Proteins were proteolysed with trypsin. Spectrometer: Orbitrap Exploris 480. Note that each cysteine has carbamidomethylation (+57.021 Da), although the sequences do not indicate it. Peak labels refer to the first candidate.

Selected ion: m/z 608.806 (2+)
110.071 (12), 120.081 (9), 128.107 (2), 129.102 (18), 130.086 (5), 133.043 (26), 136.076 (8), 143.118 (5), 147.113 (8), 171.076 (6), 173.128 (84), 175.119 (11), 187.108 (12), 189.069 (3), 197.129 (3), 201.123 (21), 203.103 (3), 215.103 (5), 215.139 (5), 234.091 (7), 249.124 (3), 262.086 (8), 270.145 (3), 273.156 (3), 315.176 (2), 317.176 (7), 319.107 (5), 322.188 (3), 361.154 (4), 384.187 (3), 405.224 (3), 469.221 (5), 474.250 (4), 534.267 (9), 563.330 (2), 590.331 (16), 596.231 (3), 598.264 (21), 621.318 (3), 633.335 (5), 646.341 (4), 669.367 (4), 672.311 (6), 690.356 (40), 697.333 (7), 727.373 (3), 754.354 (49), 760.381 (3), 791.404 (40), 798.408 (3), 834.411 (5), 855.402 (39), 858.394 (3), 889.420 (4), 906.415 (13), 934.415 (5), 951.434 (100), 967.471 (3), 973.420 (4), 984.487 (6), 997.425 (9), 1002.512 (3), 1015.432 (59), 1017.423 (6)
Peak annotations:
m/z 129.10: y1-H2O
m/z 130.09: y1-NH3
m/z 147.11: y1
m/z 187.11: a2
m/z 215.10: b2
m/z 646.34: y6
m/z 760.38: y7
m/z 889.42: y8
m/z 1002.51: y9
Leading candidate: DVLENPDSISK
Probability: 90%
Theoretical neutral mass: 1215.5983 Da
Bond coverage: 5 of 10
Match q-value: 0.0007
Order not fixed by the main ion series: D1-V2, P6-S10
Likely co-fragmented peptide: TVCTGVEM[+15.9949]FR (2+, m/z 608.28): y1 175.12, b2 201.12, y2 322.19, b3 361.15, y3 469.22, y4 598.26, y5 697.33, y6 754.35, y7 855.40, y8 1015.43